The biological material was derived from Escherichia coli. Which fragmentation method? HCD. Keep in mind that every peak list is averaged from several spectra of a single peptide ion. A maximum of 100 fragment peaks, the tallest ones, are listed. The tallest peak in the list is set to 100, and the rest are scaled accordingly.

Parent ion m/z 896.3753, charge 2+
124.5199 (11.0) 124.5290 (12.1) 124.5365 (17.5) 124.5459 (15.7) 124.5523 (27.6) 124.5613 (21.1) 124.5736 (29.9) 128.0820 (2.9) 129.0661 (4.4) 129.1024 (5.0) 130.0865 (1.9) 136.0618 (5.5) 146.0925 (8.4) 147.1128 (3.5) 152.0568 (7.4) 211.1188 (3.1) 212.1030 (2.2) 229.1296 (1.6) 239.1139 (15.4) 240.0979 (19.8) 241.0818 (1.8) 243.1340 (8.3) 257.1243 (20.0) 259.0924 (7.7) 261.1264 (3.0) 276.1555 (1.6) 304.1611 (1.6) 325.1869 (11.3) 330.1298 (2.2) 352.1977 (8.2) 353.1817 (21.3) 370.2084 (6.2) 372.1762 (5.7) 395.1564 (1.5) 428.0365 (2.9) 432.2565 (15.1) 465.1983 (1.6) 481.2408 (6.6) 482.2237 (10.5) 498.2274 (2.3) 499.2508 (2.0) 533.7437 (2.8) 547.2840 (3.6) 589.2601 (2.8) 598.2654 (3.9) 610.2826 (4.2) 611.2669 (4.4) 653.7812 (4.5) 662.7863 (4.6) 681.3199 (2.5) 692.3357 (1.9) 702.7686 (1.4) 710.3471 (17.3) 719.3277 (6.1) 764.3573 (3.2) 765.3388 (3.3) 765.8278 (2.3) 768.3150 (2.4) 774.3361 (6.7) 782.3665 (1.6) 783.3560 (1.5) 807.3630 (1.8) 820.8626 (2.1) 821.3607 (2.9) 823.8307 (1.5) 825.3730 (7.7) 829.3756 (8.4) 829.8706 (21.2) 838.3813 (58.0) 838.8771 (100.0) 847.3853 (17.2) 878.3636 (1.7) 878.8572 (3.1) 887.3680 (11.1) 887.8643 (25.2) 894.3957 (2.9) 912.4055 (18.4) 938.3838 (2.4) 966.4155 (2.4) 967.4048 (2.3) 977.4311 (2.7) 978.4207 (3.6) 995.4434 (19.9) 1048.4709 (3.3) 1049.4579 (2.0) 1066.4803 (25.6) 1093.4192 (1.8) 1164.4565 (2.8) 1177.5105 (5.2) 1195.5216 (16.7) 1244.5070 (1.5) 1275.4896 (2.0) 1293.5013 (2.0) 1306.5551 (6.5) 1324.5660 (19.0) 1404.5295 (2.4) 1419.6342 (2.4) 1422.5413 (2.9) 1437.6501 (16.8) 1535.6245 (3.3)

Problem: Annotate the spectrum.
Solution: 147.1128: y(1) | 276.1555: y(2) | 432.2565: y(3) | 547.2840: y(4) | 710.3471: y(5) | 825.3730: y(6) | 912.4055: y(7) | 1093.4192: y(8) | 1164.4565: y(9) | 1293.5013: y(10) | 1422.5413: y(11) | 1535.6245: y(12) | 768.3150: y(12)++ | 257.1243: b(2) | 370.2084: b(3) | 499.2508: b(4) | 129.1024: y(1)-H2O | 130.0865: y(1)-NH3 | 692.3357: y(5)-H2O | 807.3630: y(6)-H2O | 894.3957: y(7)-H2O | 995.4434: y(8)-H3PO4 | 498.2274: y(8)-H3PO4++ | 1066.4803: y(9)-H3PO4 | 533.7437: y(9)-H3PO4++ | 1195.5216: y(10)-H3PO4 | 1275.4896: y(10)-H2O | 598.2654: y(10)-H3PO4++ | 1324.5660: y(11)-H3PO4 | 1404.5295: y(11)-H2O | 662.7863: y(11)-H3PO4++ | 702.7686: y(11)-H2O++ | 1437.6501: y(12)-H3PO4 | 719.3277: y(12)-H3PO4++ | 783.3560: y(13)-H3PO4++ | 823.8307: y(13)-NH3++ | 239.1139: b(2)-H2O | 240.0979: b(2)-NH3 | 352.1977: b(3)-H2O | 353.1817: b(3)-NH3 | 481.2408: b(4)-H2O | 482.2237: b(4)-NH3 | 610.2826: b(5)-H2O | 611.2669: b(5)-NH3 | 681.3199: b(6)-H2O | 782.3665: b(7)-H3PO4 | 774.3361: b(13)-H3PO4++ | 229.1296: a(2) | 847.3853: precursor-H3PO4++ | 887.3680: precursor-H2O++ | 887.8643: precursor-NH3++ | 241.0818: int(EE-H2O) | 243.1340: int(IE) | 259.0924: int(EE) | 330.1298: int(EEA) | 372.1762: int(IEE)

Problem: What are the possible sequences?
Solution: QQIEEAT[Phospho]SDYDREK 0.85; or QQIEEATS[Phospho]DYDREK 0.10
Too few site-determining ions to place the modification firmly.

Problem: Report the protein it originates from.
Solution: Chaperonin GroEL (groEL, P0A6F5), residues 351 to 364.